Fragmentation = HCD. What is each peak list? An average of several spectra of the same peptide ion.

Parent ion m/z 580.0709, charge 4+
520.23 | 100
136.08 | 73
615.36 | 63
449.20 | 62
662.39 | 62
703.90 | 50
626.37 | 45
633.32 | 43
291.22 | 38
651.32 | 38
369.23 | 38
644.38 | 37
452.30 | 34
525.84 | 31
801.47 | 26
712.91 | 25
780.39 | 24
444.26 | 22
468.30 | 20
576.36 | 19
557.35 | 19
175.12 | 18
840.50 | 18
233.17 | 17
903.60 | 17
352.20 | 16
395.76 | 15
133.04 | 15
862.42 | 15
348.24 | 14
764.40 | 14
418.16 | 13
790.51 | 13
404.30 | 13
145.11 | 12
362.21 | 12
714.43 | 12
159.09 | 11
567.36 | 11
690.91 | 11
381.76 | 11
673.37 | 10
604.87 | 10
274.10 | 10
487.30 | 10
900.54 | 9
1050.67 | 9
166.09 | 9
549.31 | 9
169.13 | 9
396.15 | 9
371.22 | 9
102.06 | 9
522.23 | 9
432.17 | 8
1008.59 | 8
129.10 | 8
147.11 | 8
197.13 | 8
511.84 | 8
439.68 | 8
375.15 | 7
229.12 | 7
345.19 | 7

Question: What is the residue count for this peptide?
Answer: Its length is 18 residues.

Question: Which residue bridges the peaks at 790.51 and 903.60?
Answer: They sit 113.09 apart, and that matches leucine or isoleucine (L/I) (residue mass 113.08).

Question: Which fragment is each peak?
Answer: 133.04 -> imm. C(cam), 136.08 -> imm. Y, 145.11 -> whole tag, 175.12 -> y1+, 274.10 -> TGD internal, 362.21 -> LFT internal, 375.15 -> y3-NH3+, 395.76 -> b4++, 432.17 -> y4-NH3+, 449.20 -> y4+, 452.30 -> b5++, 520.23 -> y5+, 525.84 -> b6++, 567.36 -> b7-H2O++, 576.36 -> b7++, 604.87 -> b8++, 633.32 -> y6+, 662.39 -> b9++, 703.90 -> b10-H2O++, 712.91 -> b10++, 780.39 -> y7+, 790.51 -> b4+, 903.60 -> b5+, 1050.67 -> b6+

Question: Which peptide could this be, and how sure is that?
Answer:
#1 (itraq4)-YK(itraq4)PILFTGDTLFIAGC(cam)GR	99%

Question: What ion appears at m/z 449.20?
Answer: That peak, m/z 449.20, is y4+: the last 4 residues (GCGR), charge 1+.

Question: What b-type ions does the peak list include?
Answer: b4, b5, b6, b7, b8, b9 and b10.

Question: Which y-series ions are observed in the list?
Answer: y1, y4, y5, y6 and y7.